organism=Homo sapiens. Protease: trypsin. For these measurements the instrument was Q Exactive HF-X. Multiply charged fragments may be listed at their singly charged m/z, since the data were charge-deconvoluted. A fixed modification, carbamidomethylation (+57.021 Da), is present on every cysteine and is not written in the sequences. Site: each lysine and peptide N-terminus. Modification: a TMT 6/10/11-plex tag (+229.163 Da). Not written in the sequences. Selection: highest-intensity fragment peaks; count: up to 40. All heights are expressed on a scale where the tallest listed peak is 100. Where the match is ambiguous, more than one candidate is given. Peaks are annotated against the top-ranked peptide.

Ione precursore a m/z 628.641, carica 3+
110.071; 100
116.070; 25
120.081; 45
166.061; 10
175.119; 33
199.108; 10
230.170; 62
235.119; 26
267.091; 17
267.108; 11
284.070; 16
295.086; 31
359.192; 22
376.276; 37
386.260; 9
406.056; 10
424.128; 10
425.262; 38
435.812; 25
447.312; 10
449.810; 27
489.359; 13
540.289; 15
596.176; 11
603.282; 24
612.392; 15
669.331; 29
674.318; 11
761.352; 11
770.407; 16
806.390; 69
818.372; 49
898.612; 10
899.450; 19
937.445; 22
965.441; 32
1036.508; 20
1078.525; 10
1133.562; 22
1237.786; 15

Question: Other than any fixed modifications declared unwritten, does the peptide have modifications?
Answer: No, none to report.

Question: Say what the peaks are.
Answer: 175.119 = y1; 425.262 = y3; 540.289 = y4; 669.331 = y5; 806.390 = y6; 603.282 = b3; 674.318 = b4; 761.352 = b5; 818.372 = b6; 965.441 = b7; 1078.525 = b8; 937.445 = a7; 267.108 = int HE; 110.071 = imm H; 120.081 = imm F; 230.170 = tag ion

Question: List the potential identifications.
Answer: DEEASGFIHEDHLR (99%)

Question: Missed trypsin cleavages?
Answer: Zero.

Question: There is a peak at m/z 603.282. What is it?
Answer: The annotation at m/z 603.282 is b3, which stands for the first 3 residues (DEE), charge 1+.

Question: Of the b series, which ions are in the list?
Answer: b3, b4, b5, b6, b7 and b8.